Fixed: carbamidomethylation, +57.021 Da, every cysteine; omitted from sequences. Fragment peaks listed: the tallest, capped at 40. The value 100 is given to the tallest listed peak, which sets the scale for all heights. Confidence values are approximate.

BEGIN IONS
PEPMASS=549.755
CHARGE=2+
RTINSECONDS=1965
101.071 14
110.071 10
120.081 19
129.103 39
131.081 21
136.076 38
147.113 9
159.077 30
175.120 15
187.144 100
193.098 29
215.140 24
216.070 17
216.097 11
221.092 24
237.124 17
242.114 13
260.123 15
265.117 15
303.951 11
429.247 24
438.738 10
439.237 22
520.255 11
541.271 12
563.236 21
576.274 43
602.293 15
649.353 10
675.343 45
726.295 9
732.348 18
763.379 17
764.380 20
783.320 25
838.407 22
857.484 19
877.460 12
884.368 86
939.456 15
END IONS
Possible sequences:
* TITGYCNNR - 0.99
Share of listed intensity explained: 34% | Bonds covered: 5 of 8 | From protein: Lactoperoxidase (Lpo, Q5SW46) | Species: Mus musculus | Neutral mass: 1097.495 Da | Order taken from the database: T1-I2, C6-N8
Peak annotations: 136.076 (Y immonium); 175.120 (y1); 187.144 (a2); 215.140 (b2); 563.236 (y4); 726.295 (y5); 783.320 (y6); 884.368 (y7)
Apparently also in the isolation window: SATYVNTEGR, charge 2, m/z 549.26; its peaks: 159.077 (b2); 260.123 (b3); 576.274 (y5); 675.343 (y6); 838.407 (y7); 939.456 (y8)

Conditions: Organism of origin: Mus musculus. Conditions of this sample: genotype: wild type; health: healthy. Proteins were cut into peptides with trypsin. Instrument: Q Exactive HF-X; fragmentation: HCD.